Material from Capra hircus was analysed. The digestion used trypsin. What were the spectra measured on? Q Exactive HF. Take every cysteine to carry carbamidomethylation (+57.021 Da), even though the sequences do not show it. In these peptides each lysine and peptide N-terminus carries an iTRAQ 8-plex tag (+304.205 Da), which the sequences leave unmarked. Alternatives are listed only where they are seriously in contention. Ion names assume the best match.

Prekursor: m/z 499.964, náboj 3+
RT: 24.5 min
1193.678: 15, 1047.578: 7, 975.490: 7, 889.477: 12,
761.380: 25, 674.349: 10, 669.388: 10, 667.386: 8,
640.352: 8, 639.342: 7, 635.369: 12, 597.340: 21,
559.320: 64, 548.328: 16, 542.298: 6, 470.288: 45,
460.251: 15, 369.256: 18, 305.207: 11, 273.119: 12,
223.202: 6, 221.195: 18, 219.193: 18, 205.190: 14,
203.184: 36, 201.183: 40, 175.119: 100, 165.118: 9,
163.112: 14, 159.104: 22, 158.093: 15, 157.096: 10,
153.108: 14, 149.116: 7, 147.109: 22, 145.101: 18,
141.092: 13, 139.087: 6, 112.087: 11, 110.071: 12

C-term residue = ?
Arginine (R).

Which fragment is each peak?
y1 +R (175.119) | y4 +GLD (460.251) | y5 +V (559.320) | y6 +D (674.349) | y7 +S (761.380) | b1++ +K (369.256) | b3++ +SD (470.288) | b5++ +VG (548.328) | y1-NH3 (158.093) | y2-NH3 (273.119) | y5-NH3 (542.298) | internal VG (157.096) | imm. R-NH3 (112.087)

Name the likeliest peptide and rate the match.
KSDVGLDR - 99%

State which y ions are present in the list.
y1, y4, y5, y6 and y7.

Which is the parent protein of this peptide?
Collagen alpha-5(VI) chain (COL6A5, A0A452E5V7), residues 840 to 847 (other genes whose proteins hold it: 1).